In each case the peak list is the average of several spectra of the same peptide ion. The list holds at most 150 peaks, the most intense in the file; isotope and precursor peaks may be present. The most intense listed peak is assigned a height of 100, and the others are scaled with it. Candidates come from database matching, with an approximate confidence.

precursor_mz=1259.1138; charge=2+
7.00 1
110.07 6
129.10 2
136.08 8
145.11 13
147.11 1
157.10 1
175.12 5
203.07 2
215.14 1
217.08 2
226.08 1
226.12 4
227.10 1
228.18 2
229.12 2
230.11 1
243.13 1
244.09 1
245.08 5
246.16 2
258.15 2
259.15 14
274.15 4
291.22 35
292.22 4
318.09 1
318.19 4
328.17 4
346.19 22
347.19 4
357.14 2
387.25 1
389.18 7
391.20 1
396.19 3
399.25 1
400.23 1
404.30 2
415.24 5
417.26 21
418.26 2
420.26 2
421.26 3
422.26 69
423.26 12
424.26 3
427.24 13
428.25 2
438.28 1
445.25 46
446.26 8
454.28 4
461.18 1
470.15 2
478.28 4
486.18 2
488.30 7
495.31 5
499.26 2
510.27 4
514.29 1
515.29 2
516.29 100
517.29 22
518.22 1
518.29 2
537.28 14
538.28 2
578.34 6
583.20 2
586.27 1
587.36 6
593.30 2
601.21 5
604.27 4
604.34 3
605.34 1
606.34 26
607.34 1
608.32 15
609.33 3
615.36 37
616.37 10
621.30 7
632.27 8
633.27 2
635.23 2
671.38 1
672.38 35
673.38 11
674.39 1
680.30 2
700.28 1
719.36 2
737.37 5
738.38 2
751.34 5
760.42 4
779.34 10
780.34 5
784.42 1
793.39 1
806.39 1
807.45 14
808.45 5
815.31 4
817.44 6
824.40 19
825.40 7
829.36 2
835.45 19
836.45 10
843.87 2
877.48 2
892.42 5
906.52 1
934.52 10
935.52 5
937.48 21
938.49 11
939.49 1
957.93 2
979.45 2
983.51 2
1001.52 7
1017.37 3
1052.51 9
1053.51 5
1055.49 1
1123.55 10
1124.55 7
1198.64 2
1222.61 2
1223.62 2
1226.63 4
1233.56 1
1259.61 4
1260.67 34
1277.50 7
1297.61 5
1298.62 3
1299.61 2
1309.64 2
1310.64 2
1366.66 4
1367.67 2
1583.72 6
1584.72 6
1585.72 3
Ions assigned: b4 = 516.29; y2 = 422.26; b3 = 445.25; b5 = 615.36; b6 = 672.38; y1 = 291.22; b2 = 346.19; b4+i = 517.29; y7 = 937.48; a3 = 417.26; y6 = 824.40; b7 = 835.45; y4 = 608.32; b1 = 259.15; y3 = 537.28; a7 = 807.45; tag ion = 145.11; b3-H2O = 427.24; y2+i = 423.26; b6+i = 673.38; y7+i = 938.49; y9 = 1123.55; b8 = 934.52; b5+i = 616.37; b7+i = 836.45; y8 = 1052.51; b3+i = 446.26; immonium Y = 136.08; y9+i = 1124.55; y6+i = 825.40; a4 = 488.30; y14 = 1583.72; b7-H2O = 817.44; y14+i = 1584.72; a5 = 587.36; y8+i = 1053.51; b8+i = 935.52; y5 = 737.37; a7+i = 808.45; y1+i = 292.22; b2-H2O = 328.17; y12 = 1366.66; b2+i = 347.19; a2 = 318.19; y2+2i = 424.26; y14+2i = 1585.72; y4+i = 609.33; y3+i = 538.28; y5-H2O = 719.36; y10 = 1222.61; y5+i = 738.38; int(VG-CO) = 129.10; a3+i = 418.26; b4+2i = 518.29; b4-NH3 = 499.26; y11+i = 1310.64; int(SVA) = 258.15; int(SE) = 217.08; y11 = 1309.64; int(DL) = 229.12; y12+i = 1367.67; b3-H2O+i = 428.25; y10+i = 1223.62; y7+2i = 939.49; int(VG) = 157.10; b6+2i = 674.39; int(AVGY) = 391.20; y6-H2O = 806.39; a8 = 906.52
Possible identities:
1. (+144.10)-NSVAVGYVGC(+57.02)GSVADLSEADMK(+144.10), 99%
Modifications: an iTRAQ 4-plex tag on the N-terminus, carbamidomethylation on C10 and an iTRAQ 4-plex tag on K22
Formula: C100[13C]6H173N27[15N]2O37S2
Theoretical neutral mass: 2516.2131 Da
Matched intensity: 72%
Protein match: Leucine aminopeptidase (LAP, Q8IL11)
Residues: 183-204
Order taken from the database: G9-C10

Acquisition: The sample derives from Plasmodium falciparum. Acquired with HCD fragmentation.